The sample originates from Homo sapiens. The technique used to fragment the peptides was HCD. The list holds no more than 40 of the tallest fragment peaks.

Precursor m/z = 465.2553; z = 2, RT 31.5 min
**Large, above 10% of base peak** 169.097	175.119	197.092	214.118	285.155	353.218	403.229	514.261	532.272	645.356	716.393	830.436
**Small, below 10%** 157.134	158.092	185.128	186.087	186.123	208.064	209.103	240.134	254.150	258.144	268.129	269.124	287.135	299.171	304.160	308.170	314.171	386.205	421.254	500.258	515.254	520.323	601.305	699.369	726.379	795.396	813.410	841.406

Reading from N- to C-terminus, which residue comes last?
It is arginine (R).

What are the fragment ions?
mz,ion
175.119,y(1)+ +R
304.160,y(2)+ +E
403.229,y(3)+ +V
532.272,y(4)+ +E
645.356,y(5)+ +L
716.393,y(6)+ +A
830.436,y(7)+ +N
214.118,b(2)+ +VN
285.155,b(3)+ +A
158.092,y(1)-NH3+
287.135,y(2)-NH3+
386.205,y(3)-NH3+
514.261,y(4)-H2O+
699.369,y(6)-NH3+
813.410,y(7)-NH3+
197.092,b(2)-NH3+
268.129,b(3)-NH3+
186.123,a(2)+
157.134,int AL-CO
185.128,int AL
186.087,int NA
299.171,int NAL
314.171,int ALE

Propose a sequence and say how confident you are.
{"VNALEVER": 0.99}